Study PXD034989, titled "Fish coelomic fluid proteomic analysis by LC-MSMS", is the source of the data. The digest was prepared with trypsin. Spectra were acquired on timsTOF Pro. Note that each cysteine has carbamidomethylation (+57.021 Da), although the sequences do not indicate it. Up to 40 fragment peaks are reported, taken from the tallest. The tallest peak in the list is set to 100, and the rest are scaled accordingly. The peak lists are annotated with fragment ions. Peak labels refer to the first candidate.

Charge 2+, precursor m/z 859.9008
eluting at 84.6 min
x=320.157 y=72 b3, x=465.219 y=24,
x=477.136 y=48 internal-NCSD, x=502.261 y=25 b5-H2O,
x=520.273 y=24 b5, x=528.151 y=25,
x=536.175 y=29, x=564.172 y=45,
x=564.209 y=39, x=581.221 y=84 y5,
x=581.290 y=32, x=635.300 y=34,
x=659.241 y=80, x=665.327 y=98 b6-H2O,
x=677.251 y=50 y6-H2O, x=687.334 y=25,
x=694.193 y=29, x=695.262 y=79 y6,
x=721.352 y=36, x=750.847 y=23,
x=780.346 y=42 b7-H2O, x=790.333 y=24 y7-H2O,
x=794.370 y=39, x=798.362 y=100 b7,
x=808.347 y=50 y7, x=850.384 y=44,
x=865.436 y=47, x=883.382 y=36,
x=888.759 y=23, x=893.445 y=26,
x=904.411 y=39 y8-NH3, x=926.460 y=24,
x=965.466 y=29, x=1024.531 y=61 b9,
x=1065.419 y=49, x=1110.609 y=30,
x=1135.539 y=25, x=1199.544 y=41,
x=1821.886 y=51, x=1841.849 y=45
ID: VGYVTYDLLNCSDSI, good
Modified residues: only the fixed ones
Chemical formula: C75H115N17O27S
Theoretical neutral mass: 1717.7869 Da
Protein match: Matrix metalloproteinase-9 (MMP9, A0A673YTS2)
Neutral mass: 1717.787 Da